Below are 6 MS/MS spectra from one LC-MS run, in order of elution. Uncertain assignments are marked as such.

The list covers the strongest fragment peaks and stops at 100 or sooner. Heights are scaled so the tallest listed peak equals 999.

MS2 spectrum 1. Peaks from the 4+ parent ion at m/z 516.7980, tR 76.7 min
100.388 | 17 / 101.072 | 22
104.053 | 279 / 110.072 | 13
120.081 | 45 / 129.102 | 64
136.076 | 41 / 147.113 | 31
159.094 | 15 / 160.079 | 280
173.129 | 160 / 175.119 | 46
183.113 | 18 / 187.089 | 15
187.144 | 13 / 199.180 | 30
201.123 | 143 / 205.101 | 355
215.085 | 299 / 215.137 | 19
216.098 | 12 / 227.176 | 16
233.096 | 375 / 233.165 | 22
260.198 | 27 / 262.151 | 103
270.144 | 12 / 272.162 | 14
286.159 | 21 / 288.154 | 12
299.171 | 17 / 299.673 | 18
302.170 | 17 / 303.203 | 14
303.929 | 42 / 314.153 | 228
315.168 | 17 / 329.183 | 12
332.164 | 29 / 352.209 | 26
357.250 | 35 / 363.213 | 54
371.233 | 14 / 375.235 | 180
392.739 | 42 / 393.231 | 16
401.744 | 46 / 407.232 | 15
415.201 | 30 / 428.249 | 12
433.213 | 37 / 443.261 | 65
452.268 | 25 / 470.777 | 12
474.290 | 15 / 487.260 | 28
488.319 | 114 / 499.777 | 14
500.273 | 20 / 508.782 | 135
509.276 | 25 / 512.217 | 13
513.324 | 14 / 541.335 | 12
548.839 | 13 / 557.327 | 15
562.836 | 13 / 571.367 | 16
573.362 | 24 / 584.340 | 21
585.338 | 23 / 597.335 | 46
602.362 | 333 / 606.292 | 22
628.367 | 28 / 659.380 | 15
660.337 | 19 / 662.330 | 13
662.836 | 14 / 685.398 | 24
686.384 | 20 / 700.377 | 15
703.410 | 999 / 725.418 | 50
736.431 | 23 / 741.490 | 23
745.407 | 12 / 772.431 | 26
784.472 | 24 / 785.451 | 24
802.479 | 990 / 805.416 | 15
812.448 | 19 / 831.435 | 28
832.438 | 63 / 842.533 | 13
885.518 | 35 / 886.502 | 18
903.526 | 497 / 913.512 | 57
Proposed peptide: KVNEIKDILAQSPAAEPLK
Match confidence: probable
Could also be: none close
Bond coverage: 10 of 18
From protein: Laminin subunit beta-1 (Lamb1, P02469)
Precursor neutral mass: 2063.163 Da
Fragment assignments: Imm-Q (101.072); y1-H2O (129.102); y1 (147.113); y2 (260.198); y3 (357.250); y7^2 (363.213); b8^2 (470.777); y5 (557.327); b10^2 (562.836); b5 (584.340); y6 (628.367); y7 (725.418); y8 (812.448)
Probably mixed in: MTVTNLLSR (2+, m/z 517.79): y1 (175.119); b2 (233.096); y2 (262.151); b3 (332.164); y3 (375.235); b4 (433.213); y4 (488.319); y5 (602.362); b6 (660.337); y6 (703.410); y7 (802.479); y8 (903.526)

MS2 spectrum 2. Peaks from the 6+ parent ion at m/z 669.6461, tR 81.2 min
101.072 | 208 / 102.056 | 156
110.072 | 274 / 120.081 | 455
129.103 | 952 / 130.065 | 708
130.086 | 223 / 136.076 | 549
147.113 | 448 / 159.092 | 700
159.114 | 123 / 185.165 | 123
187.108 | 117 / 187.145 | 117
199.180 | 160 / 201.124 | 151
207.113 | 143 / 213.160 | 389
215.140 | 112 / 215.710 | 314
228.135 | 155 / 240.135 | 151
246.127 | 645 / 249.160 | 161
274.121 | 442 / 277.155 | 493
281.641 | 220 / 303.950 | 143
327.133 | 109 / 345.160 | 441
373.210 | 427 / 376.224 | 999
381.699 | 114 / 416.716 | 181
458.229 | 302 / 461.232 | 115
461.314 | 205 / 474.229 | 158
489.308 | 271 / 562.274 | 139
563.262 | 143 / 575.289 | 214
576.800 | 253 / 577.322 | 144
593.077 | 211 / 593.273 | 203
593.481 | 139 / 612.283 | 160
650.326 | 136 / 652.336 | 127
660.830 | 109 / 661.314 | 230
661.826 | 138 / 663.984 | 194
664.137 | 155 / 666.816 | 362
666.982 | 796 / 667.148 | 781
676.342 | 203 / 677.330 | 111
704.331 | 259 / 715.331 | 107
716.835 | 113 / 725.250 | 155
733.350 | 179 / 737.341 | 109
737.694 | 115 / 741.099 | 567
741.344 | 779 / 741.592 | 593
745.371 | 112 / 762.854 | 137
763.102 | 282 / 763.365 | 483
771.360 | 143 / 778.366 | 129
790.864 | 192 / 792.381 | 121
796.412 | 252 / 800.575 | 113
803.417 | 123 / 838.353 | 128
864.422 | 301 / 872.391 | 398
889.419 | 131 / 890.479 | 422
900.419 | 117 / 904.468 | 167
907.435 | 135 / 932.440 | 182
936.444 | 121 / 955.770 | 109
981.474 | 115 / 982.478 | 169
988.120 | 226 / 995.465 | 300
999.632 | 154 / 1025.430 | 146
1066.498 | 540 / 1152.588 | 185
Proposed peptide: [Gln->pyro-Glu]-QSQVHLSW[Oxidation]SPAEDHNSPIEKYDIEFEDKEMAPEK
Match confidence: possible
Could also be: [Gln->pyro-Glu]-QSQVHLSWSPAEDH[Oxidation]NSPIEKYDIEFEDKEMAPEK, unlikely; [Gln->pyro-Glu]-QSQVHLSWSP[Oxidation]AEDHNSPIEKYDIEFEDKEMAPEK, unlikely; [Gln->pyro-Glu]-QSQVHLSWSPAEDHNSP[Oxidation]IEKYDIEFEDKEMAPEK, unlikely
From protein: Neural cell adhesion molecule L1 (L1cam, P11627)
Precursor neutral mass: 4011.833 Da
Fragment assignments (best match): Imm-Q (101.072); Imm-E (102.056); Imm-H (110.072); Imm-F (120.081); y1-H2O (129.103); y2-NH3^2 (130.065); y1-NH3 (130.086); Imm-Y (136.076); y1 (147.113); Imm-W (159.092); y3^2 (187.108); b3 (327.133); y3 (373.210); y7^2 (416.716); y8^2 (474.229); b5 (563.262); y5 (575.289); y10^2 (612.283); precursor-NH3^6 (666.816); precursor-NH3^6 M+1 (666.982); precursor-NH3^6 M+2 (667.148); b6 (676.342); y6 (704.331); y12^2 (733.350); y18^3 (737.694); b7-H2O (745.371); b7 (763.365); y13^2 (790.864); y14^2 (872.391); y15^2 (936.444)

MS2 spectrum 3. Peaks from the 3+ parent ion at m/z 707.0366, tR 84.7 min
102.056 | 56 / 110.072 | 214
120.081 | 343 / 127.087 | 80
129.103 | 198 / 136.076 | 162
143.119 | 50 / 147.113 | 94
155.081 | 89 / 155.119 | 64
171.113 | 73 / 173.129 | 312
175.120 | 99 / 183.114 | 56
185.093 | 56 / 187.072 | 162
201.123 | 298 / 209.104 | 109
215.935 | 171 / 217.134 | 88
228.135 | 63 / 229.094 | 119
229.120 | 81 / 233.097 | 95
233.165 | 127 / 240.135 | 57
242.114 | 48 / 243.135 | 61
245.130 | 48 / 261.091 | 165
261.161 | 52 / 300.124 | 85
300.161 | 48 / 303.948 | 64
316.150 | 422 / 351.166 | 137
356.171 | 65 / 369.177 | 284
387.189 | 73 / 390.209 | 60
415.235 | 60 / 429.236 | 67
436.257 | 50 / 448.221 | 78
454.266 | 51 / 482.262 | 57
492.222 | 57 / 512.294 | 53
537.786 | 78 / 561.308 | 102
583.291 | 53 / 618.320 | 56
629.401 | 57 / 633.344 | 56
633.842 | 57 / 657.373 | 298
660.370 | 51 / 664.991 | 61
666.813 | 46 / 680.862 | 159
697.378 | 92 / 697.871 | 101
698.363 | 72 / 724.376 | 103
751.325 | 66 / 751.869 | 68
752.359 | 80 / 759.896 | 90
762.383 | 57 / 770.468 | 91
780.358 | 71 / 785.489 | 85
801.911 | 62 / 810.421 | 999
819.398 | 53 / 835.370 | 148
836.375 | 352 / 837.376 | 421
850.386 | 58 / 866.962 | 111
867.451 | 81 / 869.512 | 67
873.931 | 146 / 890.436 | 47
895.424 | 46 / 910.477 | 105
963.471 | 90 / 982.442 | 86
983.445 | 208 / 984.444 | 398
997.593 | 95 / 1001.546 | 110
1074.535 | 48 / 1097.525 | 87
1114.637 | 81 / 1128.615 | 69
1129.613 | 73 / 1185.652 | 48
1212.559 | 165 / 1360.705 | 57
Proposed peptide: EGLSIPEGAHMQVLPSGQLR
Match confidence: confident
Could also be: none close
Bond coverage: 11 of 19
From protein: Hemicentin-2 (Hmcn2, A2AJ76)
Precursor neutral mass: 2118.088 Da
Fragment assignments: a1 (102.056); Imm-H (110.072); y1 (175.120); b2 (187.072); internal PSG (242.114); b3 (300.161); b4-H2O (369.177); b4 (387.189); b5-H2O (482.262); internal PEGAH (492.222); y11^2 (633.344); y11^2 M+1 (633.842); y6 (657.373); b13-NH3^2 (666.813); y13^2 (697.378); y15-NH3^2 (801.911); y15^2 (810.421); y16^2 (866.962); y8 (869.512); y17^2 (910.477); y9 (997.593); y10 (1128.615); y10 M+1 (1129.613)
Probably mixed in: SLDLFGC[Carbamidomethyl]EVTNR (2+, m/z 705.84): b2 (201.123); b3 (316.150); y3 (390.209); b4 (429.236); y5 (618.320); y7 (835.370); y8 (982.442)

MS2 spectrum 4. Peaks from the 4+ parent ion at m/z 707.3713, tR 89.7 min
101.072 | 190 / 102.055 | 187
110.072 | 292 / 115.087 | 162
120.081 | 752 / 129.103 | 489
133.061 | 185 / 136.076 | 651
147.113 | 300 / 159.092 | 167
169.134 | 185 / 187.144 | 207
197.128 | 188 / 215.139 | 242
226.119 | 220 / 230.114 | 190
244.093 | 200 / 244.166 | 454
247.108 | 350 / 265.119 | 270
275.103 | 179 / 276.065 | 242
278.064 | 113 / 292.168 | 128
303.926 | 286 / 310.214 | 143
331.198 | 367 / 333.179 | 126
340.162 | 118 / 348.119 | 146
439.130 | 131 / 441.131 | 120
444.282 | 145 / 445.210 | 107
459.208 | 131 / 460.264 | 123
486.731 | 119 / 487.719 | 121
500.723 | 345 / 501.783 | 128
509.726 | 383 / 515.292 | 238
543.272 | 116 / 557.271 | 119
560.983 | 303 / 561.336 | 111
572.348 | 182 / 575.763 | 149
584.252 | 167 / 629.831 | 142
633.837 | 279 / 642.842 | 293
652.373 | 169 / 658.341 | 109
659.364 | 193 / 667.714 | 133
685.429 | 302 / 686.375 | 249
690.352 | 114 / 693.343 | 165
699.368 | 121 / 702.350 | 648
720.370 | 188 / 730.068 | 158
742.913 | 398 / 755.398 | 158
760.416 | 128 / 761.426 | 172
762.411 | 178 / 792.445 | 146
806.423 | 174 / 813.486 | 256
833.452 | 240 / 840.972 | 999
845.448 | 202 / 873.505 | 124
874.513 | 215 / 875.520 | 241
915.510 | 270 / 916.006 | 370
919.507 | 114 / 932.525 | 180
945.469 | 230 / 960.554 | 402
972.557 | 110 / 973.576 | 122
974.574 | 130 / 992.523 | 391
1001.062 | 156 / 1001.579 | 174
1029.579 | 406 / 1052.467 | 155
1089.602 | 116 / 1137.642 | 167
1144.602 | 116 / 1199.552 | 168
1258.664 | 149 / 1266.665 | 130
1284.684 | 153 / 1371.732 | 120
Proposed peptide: FTHLGHILTYTPQNNEFQLQLSPK
Match confidence: confident
Could also be: none close
Bond coverage: 14 of 23
From protein: von Willebrand factor (Vwf, Q8CIZ8)
Precursor neutral mass: 2825.456 Da
Fragment assignments: Imm-Q (101.072); Imm-E (102.055); Imm-H (110.072); Imm-F (120.081); y1-H2O (129.103); Imm-Y (136.076); y1 (147.113); y2 (244.166); y3 (331.198); internal PQN (340.162); y4 (444.282); b8^2 (460.264); b9-H2O^2 (501.783); y5 (572.348); b11-H2O^2 (633.837); b11^2 (642.842); y6 (685.429); b6 (693.343); b13^2 (755.398); b7 (806.423); y7 (813.486); b8 (919.507); y16-H2O^2 (945.469); y8 (960.554); y9 (1089.602); b11-H2O (1266.665); b11 (1284.684)

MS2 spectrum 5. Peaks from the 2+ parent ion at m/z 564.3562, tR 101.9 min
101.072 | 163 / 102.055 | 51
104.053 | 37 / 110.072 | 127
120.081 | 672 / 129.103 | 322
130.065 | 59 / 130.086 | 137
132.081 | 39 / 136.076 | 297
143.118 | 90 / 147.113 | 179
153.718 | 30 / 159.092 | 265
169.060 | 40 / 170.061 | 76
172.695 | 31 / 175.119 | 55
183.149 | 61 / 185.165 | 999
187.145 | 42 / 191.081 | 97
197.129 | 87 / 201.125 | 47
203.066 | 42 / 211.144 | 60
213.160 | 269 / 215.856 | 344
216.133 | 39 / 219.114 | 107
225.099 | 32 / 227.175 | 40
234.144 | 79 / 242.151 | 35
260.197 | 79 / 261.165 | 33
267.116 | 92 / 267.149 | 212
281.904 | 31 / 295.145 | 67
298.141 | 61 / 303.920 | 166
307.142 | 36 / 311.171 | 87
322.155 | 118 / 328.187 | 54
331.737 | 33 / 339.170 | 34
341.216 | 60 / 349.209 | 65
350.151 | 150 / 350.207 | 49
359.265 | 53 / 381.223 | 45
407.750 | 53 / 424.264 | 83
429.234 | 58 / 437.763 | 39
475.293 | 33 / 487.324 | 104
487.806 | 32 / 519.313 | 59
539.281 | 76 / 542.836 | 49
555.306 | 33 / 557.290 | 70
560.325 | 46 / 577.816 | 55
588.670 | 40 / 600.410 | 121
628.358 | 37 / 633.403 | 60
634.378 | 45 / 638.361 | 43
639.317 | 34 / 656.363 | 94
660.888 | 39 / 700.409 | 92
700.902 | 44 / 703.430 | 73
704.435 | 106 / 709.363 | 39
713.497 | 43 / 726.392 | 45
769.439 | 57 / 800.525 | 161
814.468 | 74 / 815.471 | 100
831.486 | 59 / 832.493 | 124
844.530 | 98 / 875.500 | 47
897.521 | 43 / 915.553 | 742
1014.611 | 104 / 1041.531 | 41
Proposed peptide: LVDSLLQVLK
Match confidence: confident
Could also be: none close
Bond coverage: 9 of 9
From protein: Gastrin-releasing peptide (Grp, Q8R1I2)
Precursor neutral mass: 1126.698 Da
Fragment assignments: Imm-Q (101.072); y1-H2O (129.103); y1-NH3 (130.086); y1 (147.113); a2 (185.165); b2 (213.160); y2 (260.197); b3 (328.187); internal LQV (341.216); y3 (359.265); internal DSLL (429.234); y4 (487.324); y5 (600.410); y6 (713.497); b7 (769.439); y7 (800.525); y8 (915.553); y9 (1014.611)

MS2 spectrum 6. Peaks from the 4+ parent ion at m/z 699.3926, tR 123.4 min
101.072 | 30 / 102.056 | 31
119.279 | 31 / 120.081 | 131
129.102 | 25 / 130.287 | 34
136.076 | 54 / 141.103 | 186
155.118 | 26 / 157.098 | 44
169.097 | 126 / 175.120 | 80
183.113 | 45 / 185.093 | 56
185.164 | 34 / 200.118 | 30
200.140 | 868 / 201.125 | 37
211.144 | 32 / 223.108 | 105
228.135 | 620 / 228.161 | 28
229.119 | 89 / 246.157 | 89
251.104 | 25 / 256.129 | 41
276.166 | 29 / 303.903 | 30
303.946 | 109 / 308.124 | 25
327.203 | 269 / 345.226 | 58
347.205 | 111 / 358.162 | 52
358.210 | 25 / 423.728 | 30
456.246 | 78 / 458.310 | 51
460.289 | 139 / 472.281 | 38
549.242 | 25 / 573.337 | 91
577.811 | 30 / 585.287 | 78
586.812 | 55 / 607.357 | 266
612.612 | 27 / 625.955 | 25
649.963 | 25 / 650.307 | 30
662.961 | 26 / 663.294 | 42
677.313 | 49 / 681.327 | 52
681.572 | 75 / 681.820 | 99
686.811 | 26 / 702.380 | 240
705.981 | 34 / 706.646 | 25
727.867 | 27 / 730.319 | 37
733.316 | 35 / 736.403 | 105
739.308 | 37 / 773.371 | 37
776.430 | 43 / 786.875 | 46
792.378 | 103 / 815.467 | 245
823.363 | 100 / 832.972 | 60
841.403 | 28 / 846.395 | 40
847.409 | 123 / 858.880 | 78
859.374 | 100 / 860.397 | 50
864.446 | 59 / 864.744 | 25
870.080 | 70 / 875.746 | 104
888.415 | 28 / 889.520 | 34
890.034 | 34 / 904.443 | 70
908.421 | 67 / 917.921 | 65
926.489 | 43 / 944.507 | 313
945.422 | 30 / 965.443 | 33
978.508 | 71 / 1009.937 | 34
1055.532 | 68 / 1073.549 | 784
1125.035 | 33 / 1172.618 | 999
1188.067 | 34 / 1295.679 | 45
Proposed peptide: LPFPIIDDKGRDLAILLGM[Oxidation]LDPVEK
Match confidence: probable
Could also be: none close
Bond coverage: 8 of 24
From protein: Peroxiredoxin-6 (Prdx6, O08709)
Precursor neutral mass: 2793.541 Da
Fragment assignments: Imm-E (102.056); Imm-F (120.081); y1-H2O (129.102); b2 (211.144); b3 (358.210); y4 (472.281); b14^2 (776.430); b15^2 (832.972); y7 (847.409); b16^2 (889.520); y8 (904.443)
Probably mixed in: NIVEEIEDLVAR (2+, m/z 700.38): y1 (175.120); b2 (228.135); y2 (246.157); b3 (327.203); y3 (345.226); b4 (456.246); y4 (458.310); y5 (573.337); b5 (585.287); y6 (702.380); y7 (815.467); y8 (944.507); b9 (1055.532); y9 (1073.549); y10 (1172.618)

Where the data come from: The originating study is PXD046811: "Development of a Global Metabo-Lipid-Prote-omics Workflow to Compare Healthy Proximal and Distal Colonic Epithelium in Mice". Taxon: Mus musculus. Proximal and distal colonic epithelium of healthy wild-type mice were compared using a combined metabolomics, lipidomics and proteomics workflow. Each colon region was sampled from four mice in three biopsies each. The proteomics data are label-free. Experimental condition: genotype: wild type; health: healthy. Protease for the digest: trypsin. Fragmentation was carried out by HCD, with Q Exactive HF-X as the instrument.